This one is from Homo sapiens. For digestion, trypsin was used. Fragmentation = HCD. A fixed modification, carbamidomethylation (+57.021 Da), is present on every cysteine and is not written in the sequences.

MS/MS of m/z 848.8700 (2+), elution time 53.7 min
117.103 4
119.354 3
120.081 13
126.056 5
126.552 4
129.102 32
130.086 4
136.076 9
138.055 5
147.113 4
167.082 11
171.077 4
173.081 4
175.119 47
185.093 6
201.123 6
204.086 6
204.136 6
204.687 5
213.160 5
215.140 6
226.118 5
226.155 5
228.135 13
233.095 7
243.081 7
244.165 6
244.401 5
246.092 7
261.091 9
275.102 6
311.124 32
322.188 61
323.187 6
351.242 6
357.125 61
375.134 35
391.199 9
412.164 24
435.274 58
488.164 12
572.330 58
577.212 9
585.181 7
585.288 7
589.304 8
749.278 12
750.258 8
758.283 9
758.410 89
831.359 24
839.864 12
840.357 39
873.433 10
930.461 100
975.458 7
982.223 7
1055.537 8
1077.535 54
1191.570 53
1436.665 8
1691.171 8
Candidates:
1. EMNMNFGDWHLFR (99%)
Chemical formula: C76H105N21O20S2
Calculated monoisotopic mass: 1695.7286 Da
Protein match: Kinase D-interacting substrate of 220 kDa (KIDINS220, Q9ULH0)
Location: 1258-1270
Protein's organism: Homo sapiens
Measured neutral mass: 1695.725 Da
Stretches of unproven order: E1-M2
Fragment matches:
Imm-F	120.081
y1+	175.119
a2+	233.095
b2-H2O+	243.081
int(MN)	246.092
b2+	261.091
y2+	322.188
b3-H2O+	357.125
b3+	375.134
y3+	435.274
b4-H2O+	488.164
y4+	572.330
b6-H2O+	749.278
b6-NH3+	750.258
y5+	758.410
parent-H2O++	839.864
parent-NH3++	840.357
y6+	873.433
y7+	930.461
y8+	1077.535
y9+	1191.570
y11+	1436.665